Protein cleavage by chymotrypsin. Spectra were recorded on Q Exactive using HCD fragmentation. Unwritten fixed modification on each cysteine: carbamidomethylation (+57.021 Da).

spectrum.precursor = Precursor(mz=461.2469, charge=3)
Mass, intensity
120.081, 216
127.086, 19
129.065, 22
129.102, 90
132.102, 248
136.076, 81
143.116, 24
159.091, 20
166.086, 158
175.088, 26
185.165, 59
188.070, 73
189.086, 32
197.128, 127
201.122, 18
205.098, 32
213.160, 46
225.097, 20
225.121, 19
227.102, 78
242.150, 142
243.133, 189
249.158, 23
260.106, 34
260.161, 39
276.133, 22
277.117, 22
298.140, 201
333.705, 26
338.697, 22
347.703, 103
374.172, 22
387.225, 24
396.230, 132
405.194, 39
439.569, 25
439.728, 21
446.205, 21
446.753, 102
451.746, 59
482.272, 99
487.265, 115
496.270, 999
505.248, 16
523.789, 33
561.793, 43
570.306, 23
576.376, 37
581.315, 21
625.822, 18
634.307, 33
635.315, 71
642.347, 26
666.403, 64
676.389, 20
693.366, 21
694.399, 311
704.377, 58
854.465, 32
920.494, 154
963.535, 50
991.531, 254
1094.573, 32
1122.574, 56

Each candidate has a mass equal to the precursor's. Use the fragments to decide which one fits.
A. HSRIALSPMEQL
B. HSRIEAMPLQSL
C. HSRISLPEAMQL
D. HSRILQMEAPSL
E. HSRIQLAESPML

C. For the b and y ions, the match counts are 6 for A, 3 for B, 13 for C, 4 for D and 3 for E.

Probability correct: 0.99
Peak assignments: 132.102 y1, 201.122 int IS, 225.097 b2, 227.102 int PE, 242.150 y2-H2O, 243.133 y2-NH3, 260.106 int MQ, 260.161 y2, 298.140 int PEA, 338.697 b6-H2O++, 347.703 b6++, 374.172 y3-NH3, 387.225 b7-H2O++, 396.230 b7++, 451.746 b8-H2O++, 487.265 b9-H2O++, 496.270 b9++, 561.793 b10++, 581.315 b5, 625.822 b11++, 666.403 a6, 676.389 b6-H2O, 694.399 b6, 920.494 b8, 963.535 a9, 991.531 b9, 1094.573 a10, 1122.574 b10